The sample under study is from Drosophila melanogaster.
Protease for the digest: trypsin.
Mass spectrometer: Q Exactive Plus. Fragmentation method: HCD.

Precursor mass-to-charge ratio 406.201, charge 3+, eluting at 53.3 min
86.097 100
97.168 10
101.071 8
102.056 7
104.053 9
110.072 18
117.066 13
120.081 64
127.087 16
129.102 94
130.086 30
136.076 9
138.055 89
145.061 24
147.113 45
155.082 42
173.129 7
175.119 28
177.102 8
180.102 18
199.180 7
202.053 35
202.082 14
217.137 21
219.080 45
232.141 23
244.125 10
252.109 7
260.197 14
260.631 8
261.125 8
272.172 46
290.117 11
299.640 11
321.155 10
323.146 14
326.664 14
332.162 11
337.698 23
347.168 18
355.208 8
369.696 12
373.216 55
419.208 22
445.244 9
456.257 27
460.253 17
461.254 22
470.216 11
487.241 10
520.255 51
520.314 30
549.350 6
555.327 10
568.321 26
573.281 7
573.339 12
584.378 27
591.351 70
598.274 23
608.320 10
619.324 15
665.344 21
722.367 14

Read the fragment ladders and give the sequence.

Charge 3+ and m/z 406.201 put the neutral mass of the precursor at 1215.581 Da.

y ladder, starting at 19.018 for water plus a proton, read from the C-terminus:
y1 175.119: +156.101 = R
y2 272.172: +97.053 = P
y3 419.208: +147.036 = M(+15.99)
y4 520.255: +101.047 = T
y5 619.324: +99.069 = V
Mass difference, last y ion to MH+: 597.26 = a gap, not read here

From the N-terminus, the b series, with one proton (1.007) as its origin:
b? 323.146: +322.139 = a gap, not read here
b? 470.216: +147.070 = F
b? 598.274: +128.058 = Q

What the steps support is {322.139}FQVTM[+15.9949]PR; they leave the rest open.

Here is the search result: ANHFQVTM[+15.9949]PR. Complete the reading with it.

322.139 = ANH (calculated 322.139)
Whole peptide: calculated 1215.582 Da, measured 1215.581.

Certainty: 99%
Ion assignments: y1+ at 175.119 | y2+ at 272.172 | y3+ at 419.208 | y4+ at 520.255 | y4++ at 260.631 | y5+ at 619.324 | y9++ at 573.281 | b3+ at 323.146 | b4+ at 470.216 | b5+ at 598.274 | b5++ at 299.640 | y3-CH4SO+ at 355.208 | y4-CH4SO+ at 456.257 | y5-CH4SO+ at 555.327 | immonium Q at 101.071 | immonium M at 104.053 | immonium H at 110.072 | immonium F at 120.081